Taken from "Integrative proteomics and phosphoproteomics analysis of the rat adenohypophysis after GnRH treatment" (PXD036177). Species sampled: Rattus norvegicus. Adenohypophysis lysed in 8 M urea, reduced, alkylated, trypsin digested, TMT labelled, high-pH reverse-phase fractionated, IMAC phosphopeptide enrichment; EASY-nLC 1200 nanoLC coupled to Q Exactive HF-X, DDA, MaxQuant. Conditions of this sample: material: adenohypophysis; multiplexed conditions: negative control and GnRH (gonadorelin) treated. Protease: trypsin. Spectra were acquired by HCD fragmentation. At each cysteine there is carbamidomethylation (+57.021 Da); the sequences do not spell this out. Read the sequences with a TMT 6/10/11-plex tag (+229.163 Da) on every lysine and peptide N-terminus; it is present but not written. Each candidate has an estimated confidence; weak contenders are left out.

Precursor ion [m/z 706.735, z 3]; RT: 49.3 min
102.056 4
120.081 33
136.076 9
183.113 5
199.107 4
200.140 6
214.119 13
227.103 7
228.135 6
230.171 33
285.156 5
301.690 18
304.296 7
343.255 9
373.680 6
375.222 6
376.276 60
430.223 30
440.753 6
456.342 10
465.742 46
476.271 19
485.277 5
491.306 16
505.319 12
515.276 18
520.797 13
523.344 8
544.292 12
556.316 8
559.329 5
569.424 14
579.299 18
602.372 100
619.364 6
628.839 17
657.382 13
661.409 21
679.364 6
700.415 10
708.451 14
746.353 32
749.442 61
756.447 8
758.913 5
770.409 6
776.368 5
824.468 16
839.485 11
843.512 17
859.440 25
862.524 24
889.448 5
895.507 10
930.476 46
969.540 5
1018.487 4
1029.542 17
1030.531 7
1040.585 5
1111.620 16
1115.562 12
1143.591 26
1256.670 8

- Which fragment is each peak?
  * 376.276 = y1 +K
* 505.319 = y2 +E
* 602.372 = y3 +P
* 301.690 = y3(2+)
* 749.442 = y4 +F
* 375.222 = y4(2+)
* 862.524 = y5 +I
* 746.353 = b5
* 859.440 = b6 +L
* 930.476 = b7 +A
* 1029.542 = b8 +V
* 1143.591 = b9 +N
* 1256.670 = b10 +I
* 199.107 = int(PE-CO)
* 200.140 = int(NI-CO)
* 214.119 = int(VN)
* 227.103 = int(PE)
* 228.135 = int(NI)
* 285.156 = int(AVN)
* 102.056 = Imm-E
* 120.081 = Imm-F
* 230.171 = whole tag

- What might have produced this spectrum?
  NSGEELAVNIIFPEK, probability 0.99

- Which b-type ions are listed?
  b5, b6, b7, b8, b9 and b10.

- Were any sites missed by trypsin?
  No missed sites.

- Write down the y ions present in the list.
  y1, y2, y3, y4 and y5.

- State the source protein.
  Protein delta homolog 1 (Dlk1, O70534), residues 354 to 368.